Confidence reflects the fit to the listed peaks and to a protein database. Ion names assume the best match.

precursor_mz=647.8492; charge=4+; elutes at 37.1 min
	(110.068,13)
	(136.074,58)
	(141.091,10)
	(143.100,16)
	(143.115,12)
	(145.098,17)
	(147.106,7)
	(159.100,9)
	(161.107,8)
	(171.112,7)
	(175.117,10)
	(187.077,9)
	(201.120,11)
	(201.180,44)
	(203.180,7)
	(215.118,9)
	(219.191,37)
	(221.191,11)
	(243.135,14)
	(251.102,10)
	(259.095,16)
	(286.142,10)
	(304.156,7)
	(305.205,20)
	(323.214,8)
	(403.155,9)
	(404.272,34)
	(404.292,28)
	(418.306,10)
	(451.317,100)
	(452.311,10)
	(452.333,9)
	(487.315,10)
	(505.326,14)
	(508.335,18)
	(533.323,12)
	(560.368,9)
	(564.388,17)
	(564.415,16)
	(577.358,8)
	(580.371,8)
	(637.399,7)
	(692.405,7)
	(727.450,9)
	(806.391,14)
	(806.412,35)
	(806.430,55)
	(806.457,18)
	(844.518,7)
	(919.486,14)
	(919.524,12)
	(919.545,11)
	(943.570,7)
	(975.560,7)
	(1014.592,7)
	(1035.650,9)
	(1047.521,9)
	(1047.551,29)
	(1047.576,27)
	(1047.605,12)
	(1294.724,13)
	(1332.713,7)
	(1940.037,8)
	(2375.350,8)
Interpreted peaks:
- y1 +K[+304.2054], 451.317
- y2 +L, 564.388
- y3 +Y, 727.450
- y6 +ATD, 1014.592
- b1 +[+304.2054]-V, 404.272
- b2 +T, 505.326
- b5 +ADD, 806.412
- b6 +L, 919.486
- b7 +Q, 1047.551
- b10 +VEG, 1332.713
- b2-H2O, 487.315
- immonium Y, 136.074
Hits:
- [+304.2054]-VTADDLQVEGIEATDYLK[+304.2054], probability 90%
Modifications: an iTRAQ 8-plex tag on the N-terminus and an iTRAQ 8-plex tag on K18; Monoisotopic mass: 2587.3842 Da; Precursor mass error: -6.4 ppm; Bonds covered: 10 of 17; Protein match: Sucrose synthase (Ahy_B05g075716, A0A444Z1T8); Taxon: Arachis hypogaea; Residues the ladder does not order: A3-D5, V8-G10, I11-E12, A13-D15

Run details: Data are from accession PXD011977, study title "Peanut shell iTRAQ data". Source species: Arachis hypogaea. Experimental condition: run type: fraction series; material: shell; extract: high-pH reversed-phase peptide fraction; itraq channels: mixed treatment conditions. The sample was digested using trypsin. The mass spectrometer used for acquisition was TripleTOF 5600.